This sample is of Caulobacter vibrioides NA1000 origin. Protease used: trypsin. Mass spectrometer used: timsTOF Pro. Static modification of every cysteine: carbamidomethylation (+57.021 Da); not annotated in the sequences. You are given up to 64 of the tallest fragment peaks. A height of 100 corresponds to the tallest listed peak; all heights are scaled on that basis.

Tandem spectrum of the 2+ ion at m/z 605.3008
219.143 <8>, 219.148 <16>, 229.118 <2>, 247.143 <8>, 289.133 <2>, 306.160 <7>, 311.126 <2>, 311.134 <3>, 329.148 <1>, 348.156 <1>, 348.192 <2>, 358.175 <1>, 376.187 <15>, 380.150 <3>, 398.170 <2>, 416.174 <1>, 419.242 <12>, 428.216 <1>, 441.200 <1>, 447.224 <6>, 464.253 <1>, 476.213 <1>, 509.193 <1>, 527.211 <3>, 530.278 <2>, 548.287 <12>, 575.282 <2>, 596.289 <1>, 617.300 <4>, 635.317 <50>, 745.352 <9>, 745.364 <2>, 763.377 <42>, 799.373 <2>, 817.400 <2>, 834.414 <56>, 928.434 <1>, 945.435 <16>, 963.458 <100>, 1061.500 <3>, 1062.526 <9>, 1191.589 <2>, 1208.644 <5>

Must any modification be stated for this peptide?
Negative.

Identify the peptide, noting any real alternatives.
#1 FVEAQSELMR (0.99)

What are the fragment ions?
mz,ion
219.148,a2
229.118,internal-VE
247.143,b2
289.133,y2-NH3
306.160,y2
311.134,internal-EAQ-H2O
329.148,internal-EAQ
348.192,a3
358.175,b3-H2O
376.187,b3
419.242,y3
428.216,internal-VEAQ
447.224,b4
530.278,y4-H2O
548.287,y4
575.282,b5
596.289,precursor-H2O++
635.317,y5
745.364,y6-H2O
763.377,y6
834.414,y7
963.458,y8
1062.526,y9

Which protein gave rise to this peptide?
Small ribosomal subunit protein bS20 (rpsT, B8GWW4), residues 51 to 60.

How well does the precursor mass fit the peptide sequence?
Taking 605.3003 as the calculated m/z, the error equals +0.9 ppm.

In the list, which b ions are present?
b2, b3, b4 and b5.

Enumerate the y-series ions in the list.
y2, y3, y4, y5, y6, y7, y8 and y9.